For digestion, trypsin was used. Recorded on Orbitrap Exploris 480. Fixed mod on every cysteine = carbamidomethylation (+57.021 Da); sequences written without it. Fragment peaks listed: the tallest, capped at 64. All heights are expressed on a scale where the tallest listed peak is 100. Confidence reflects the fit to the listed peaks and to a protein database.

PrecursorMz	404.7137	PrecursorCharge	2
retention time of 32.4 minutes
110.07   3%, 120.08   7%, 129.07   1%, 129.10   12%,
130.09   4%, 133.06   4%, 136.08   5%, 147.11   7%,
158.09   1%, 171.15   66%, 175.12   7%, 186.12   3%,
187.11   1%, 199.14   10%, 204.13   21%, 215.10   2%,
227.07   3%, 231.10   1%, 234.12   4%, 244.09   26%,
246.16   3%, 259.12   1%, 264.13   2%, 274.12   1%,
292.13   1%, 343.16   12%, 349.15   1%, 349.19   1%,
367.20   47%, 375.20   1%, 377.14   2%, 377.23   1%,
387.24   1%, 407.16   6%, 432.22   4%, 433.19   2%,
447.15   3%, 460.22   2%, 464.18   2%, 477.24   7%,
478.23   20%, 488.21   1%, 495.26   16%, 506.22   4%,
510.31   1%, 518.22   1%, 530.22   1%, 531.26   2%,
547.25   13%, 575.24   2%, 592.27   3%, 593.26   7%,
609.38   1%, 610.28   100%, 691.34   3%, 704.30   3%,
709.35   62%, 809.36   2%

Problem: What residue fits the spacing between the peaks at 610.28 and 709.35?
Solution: A residue mass of 99.07, that of valine (V), matches the observed gap of 99.07.

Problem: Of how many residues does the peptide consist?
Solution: 7 residues.

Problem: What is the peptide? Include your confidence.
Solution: {"VVDQYGK": "confident"}

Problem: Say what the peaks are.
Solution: 129.10: y1-H2O, 130.09: y1-NH3, 136.08: imm(Y), 147.11: y1, 171.15: a2, 186.12: y2-H2O, 187.11: y2-NH3, 199.14: b2, 204.13: y2, 215.10: VD internal, 244.09: DQ internal, 264.13: QY-CO internal, 292.13: QY internal, 343.16: VDQ internal, 349.15: QYG internal, 349.19: y3-H2O, 367.20: y3, 407.16: DQY internal, 464.18: DQYG internal, 477.24: y4-H2O, 478.23: y4-NH3, 495.26: y4, 506.22: VDQY internal, 592.27: y5-H2O, 593.26: y5-NH3, 610.28: y5, 691.34: y6-H2O, 709.35: y6